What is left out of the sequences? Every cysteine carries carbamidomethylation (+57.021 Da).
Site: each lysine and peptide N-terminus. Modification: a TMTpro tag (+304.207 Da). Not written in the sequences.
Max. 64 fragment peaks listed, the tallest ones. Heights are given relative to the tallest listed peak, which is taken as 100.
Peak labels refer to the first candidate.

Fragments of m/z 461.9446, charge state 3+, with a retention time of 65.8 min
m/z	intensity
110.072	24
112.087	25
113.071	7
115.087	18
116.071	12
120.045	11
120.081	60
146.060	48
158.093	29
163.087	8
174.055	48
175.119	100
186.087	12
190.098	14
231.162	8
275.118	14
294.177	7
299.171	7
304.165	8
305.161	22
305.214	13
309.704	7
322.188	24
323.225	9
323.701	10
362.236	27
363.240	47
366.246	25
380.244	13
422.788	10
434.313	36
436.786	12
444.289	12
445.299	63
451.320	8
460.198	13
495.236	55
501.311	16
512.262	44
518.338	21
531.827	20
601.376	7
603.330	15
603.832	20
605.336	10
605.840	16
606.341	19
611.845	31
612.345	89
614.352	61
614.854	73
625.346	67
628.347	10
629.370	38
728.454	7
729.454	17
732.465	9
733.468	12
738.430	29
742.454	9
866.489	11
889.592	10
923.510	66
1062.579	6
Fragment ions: y1 +R 175.119; y2 +F 322.188; y3 +W[+3.9949] 512.262; y4 +L 625.346; y5 +I 738.430; y6 +Q 866.489; y7 +G 923.510; b1++ +R 231.162; b2 +G 518.338; b3++ +Q 323.701; b4++ +I 380.244; b5++ +L 436.786; b6++ +W[+3.9949] 531.827; y1-NH3 158.093; y2-NH3 305.161; y3-NH3 495.236; b2-NH3 501.311; b3-NH3 629.370; b4-NH3 742.454; int GQ 186.087; int GQI 299.171; int LW[+3.9949] 304.165; R-NH3 immonium 112.087; F immonium 120.081; cleaved tag 305.214
Rank 1: RGQILW[+3.9949]FR
ID confidence: 90%
Runners-up: none found
Modified residues: oxidation to kynurenine on W6; Precursor mass error: +0.9 ppm; Explained intensity: 45%; Measured neutral mass: 1382.812 Da; Residues whose order the peaks leave open: none

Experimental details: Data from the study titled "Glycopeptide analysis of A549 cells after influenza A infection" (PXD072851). Conditions of this sample: organism: Homo sapiens; influenza A virus; strain: A549; material: cells; fraction: F13. Proteolysis was carried out with trypsin. Note that fragmentation was by HCD.